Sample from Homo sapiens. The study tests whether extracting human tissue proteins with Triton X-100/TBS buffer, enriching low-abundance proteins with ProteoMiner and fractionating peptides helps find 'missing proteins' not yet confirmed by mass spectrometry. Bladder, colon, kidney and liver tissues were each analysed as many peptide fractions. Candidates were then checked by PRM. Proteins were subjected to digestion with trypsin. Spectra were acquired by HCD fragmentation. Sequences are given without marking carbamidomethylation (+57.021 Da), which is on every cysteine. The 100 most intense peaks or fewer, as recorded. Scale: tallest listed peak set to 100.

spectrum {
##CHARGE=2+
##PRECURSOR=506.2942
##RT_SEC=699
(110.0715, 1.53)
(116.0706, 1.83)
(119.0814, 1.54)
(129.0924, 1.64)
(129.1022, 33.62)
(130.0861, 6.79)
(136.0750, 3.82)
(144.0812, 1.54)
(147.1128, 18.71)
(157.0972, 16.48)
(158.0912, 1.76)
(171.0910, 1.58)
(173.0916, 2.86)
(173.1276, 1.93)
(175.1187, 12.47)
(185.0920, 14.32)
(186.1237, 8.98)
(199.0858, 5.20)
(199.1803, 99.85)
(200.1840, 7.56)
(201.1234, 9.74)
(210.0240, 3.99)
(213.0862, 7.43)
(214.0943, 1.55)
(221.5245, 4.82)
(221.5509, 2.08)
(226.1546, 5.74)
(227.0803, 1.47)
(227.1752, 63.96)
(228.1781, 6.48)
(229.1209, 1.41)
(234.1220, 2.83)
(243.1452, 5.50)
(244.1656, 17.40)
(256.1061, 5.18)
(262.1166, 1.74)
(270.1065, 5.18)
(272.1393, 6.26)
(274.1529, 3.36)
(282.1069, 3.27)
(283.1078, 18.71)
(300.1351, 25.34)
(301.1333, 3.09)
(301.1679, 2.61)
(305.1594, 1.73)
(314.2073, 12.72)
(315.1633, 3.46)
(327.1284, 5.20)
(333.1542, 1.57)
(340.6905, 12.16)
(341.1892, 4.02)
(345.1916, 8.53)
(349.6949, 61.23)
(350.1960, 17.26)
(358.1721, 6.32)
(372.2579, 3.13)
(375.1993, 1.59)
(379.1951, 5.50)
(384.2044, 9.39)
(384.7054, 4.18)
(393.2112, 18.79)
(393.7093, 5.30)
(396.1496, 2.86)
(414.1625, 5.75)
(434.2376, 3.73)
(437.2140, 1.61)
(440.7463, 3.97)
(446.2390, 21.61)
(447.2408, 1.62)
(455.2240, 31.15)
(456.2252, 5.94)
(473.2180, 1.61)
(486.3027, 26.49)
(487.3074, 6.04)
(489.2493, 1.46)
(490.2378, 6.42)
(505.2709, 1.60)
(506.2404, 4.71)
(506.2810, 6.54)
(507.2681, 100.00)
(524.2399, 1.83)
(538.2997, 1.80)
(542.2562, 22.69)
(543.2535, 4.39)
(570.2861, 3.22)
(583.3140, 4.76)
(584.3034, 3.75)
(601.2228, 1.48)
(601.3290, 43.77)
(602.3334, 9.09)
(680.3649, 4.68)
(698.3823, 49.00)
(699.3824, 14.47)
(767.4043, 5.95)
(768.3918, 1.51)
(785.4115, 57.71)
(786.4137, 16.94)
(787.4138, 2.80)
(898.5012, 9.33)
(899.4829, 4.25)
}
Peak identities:
147.1128: y1 +K
244.1656: y2 +P
372.2579: y3 +K
486.3027: y5 +GG
601.3290: y6 +N[+0.9840]
301.1679: y6^2+
698.3823: y7 +P
349.6949: y7^2+
785.4115: y8 +S
393.2112: y8^2+
898.5012: y9 +L
227.1752: b2 +IL
314.2073: b3 +S
583.3140: b6 +PN[+0.9840]G
129.1022: y1-18
130.0861: y1-17
226.1546: y2-18
584.3034: y6-17
767.4043: y8-18
768.3918: y8-17
384.2044: y8-18^2+
440.7463: y9-18^2+
199.1803: a2
157.0972: internal SP-28
173.1276: internal LS-28
185.0920: internal SP
186.1237: internal GK
201.1234: internal LS
213.0862: internal PN[+0.9840]
243.1452: internal GGK
270.1065: internal PN[+0.9840]G
327.1284: internal PN[+0.9840]GG
358.1721: internal N[+0.9840]GGK
455.2240: internal PN[+0.9840]GGK
200.1840: a2 isotope
228.1781: b2 isotope
350.1960: y7^2+ isotope
384.7054: y8-18^2+ isotope
393.7093: y8^2+ isotope
456.2252: internal PN[+0.9840]GGK isotope
487.3074: y5 isotope
602.3334: y6 isotope
699.3824: y7 isotope
786.4137: y8 isotope
787.4138: y8 2nd isotope
Leading candidate: ILSPN[+0.9840]GGKPK
Confidence: confident, 99%
Modifications: deamidation on N5
Formula: C45H78N12O14
Explained intensity: 68%
Observed mass: 1010.574 Da
Stretches of unproven order: none